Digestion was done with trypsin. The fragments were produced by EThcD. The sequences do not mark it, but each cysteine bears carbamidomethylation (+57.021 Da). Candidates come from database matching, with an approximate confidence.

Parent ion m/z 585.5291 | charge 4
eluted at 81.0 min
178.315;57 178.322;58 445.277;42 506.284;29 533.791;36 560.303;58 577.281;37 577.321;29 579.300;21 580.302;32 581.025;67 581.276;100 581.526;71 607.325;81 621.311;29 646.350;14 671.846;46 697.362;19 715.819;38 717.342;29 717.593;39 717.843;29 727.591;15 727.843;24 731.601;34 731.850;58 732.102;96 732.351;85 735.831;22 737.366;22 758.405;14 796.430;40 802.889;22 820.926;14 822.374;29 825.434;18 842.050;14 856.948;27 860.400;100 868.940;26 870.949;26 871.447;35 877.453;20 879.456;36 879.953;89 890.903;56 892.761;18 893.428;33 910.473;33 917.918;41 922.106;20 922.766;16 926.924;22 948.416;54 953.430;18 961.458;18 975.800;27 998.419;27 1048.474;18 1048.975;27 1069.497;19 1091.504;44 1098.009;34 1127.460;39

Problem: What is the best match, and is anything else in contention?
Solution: QVVTDHVNRFEMMDDAYLR, 0.99

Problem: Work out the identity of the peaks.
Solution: z4 = 506.284; z5 +D = 621.311; z8 +MMD = 998.419; z9 +E = 1127.460; z11^2+ +RF = 715.819; z13^2+ +VN = 822.374; z14^2+ +H = 890.903; z15^2+ +D = 948.416; z17^2+ +VT = 1048.474; z18^2+ +V = 1098.009; c4 = 445.277; c5 +D = 560.303; c6 +H = 697.362; c7 +V = 796.430; c8 +N = 910.473; c9^2+ +R = 533.791; c10^2+ +F = 607.325; c11^2+ +E = 671.846; c12^2+ +M = 737.366; c13^2+ +M = 802.889; c14^2+ +D = 860.400; c15^2+ +D = 917.918; c16^2+ +A = 953.430; c18^2+ +YL = 1091.504; p-H2O^4+ = 581.025; p-NH3^4+ = 581.276; p-NH3^4+ 13C = 581.526; z17^2+ 13C = 1048.975

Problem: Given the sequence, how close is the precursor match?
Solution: Since the calculated m/z is 585.5281, the error works out to +1.6 ppm.